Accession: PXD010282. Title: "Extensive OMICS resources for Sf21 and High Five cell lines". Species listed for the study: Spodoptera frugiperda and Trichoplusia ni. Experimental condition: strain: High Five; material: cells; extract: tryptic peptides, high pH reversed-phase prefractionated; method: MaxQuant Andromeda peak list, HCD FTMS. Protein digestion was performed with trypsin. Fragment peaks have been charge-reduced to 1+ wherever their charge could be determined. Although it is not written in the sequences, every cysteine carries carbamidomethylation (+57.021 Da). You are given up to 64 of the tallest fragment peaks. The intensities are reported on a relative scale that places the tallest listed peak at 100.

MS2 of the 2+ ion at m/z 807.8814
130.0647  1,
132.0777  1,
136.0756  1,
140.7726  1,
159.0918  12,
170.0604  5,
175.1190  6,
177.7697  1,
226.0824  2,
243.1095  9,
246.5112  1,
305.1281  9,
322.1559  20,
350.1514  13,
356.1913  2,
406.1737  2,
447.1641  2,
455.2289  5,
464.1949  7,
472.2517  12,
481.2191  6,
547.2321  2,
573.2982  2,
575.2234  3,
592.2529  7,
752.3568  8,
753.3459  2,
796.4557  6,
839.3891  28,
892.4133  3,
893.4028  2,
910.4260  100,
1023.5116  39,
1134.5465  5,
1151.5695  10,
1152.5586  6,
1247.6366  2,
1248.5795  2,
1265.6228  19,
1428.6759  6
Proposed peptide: no peptide assigned